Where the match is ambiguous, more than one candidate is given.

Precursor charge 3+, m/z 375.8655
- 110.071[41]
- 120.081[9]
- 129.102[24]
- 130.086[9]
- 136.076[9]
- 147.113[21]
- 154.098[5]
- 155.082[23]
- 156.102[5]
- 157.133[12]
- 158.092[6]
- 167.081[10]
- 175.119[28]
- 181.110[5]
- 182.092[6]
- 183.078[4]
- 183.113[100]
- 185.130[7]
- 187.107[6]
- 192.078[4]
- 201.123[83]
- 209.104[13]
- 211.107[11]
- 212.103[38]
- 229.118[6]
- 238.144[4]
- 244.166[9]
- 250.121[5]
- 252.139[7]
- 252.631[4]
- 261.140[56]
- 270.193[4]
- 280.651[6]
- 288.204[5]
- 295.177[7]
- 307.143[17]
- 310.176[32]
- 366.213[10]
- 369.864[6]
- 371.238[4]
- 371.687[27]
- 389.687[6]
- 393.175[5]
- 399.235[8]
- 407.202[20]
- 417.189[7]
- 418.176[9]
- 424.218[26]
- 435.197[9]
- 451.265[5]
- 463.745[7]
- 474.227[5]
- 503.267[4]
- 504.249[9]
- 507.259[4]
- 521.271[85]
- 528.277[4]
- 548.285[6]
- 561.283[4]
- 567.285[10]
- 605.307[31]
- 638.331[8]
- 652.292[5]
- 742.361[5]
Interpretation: QALAHGLQC[Carbamidomethyl]K
Probability: 0.99
Modified residues: carbamidomethylation on C9
Elemental formula: C47H80N16O14S
Calculated mass: 1124.5761 Da
Intensity explained: 31%
Bonds covered: 8 of 9
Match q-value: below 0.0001
Source protein: Aconitate hydratase, mitochondrial (ACO2, P20004)
Protein positions: 402-411
Organism: Bos taurus
Measured neutral mass: 1124.575 Da
Assignments: 110.071: Imm-H | 129.102: y1-H2O+ | 130.086: y1-NH3+ | 147.113: y1+ | 182.092: b2-H2O+ | 183.078: b2-NH3+ | 252.139: b5-H2O++ | 252.631: b5-NH3++ | 280.651: b6-H2O++ | 295.177: b3-H2O+ | 307.143: y2+ | 366.213: b4-H2O+ | 369.864: parent-H2O+++ | 371.687: y6++ | 407.202: y7++ | 417.189: y3-H2O+ | 418.176: y3-NH3+ | 435.197: y3+ | 463.745: y8++ | 503.267: b5-H2O+ | 504.249: b5-NH3+ | 548.285: y4+ | 561.283: b6-NH3+ | 605.307: y5+ | 742.361: y6+

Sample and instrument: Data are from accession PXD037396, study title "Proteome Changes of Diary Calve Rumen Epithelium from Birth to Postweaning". This one is from Bos taurus. Recorded for this sample: strain: Holstein; material: rumen epithelium. For digestion, trypsin was used. Recorded with HCD fragmentation (instrument: Q Exactive HF).